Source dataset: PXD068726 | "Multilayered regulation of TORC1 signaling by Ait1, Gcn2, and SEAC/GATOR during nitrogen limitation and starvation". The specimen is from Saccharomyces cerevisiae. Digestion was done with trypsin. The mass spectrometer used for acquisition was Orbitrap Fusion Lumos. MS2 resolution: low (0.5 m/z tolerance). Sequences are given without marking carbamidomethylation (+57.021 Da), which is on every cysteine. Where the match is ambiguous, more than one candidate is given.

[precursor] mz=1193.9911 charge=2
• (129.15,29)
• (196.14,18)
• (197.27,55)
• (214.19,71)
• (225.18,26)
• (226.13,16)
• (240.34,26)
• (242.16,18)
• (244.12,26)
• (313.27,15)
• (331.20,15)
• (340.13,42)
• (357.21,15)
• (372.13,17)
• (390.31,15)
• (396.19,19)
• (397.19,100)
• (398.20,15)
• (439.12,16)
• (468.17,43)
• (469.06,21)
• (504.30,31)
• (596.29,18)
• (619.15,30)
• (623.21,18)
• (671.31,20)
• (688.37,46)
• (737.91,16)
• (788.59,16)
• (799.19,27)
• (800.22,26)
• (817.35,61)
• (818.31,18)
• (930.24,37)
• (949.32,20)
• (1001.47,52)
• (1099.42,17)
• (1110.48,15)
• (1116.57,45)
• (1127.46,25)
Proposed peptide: QIDGASSPSSNEDALES(ph)DNNEK - 0.98
Modified residues: phosphorylation on S17
Formula: C90H144N27O47P
Theoretical neutral mass: 2385.9446 Da
Protein: Polyamine transporter 3 (TPO3, Q06451)
Location: 116-137
Neutral mass: 2385.968 Da
Residues whose order the peaks leave open: Q1-I2, G4-D13, A14-S17, N20-K22
Fragment assignments:
- 129.15: y1-H2O
- 214.19: a2
- 225.18: b2-NH3
- 242.16: b2
- 340.13: b3-NH3
- 357.21: b3
- 372.13: y3-H2O
- 390.31: y3
- 396.19: b4-H2O
- 397.19: b4-NH3
- 398.20: b4-NH3 M+1
- 468.17: b5-NH3
- 504.30: y4
- 619.15: y5
- 623.21: y11-H3PO4(2+)
- 688.37: y6-H3PO4
- 817.35: y7-H3PO4
- 818.31: y7-H3PO4 M+1
- 930.24: b10 or y8-H3PO4
- 1001.47: y9-H3PO4
- 1099.42: y9
- 1116.57: y10-H3PO4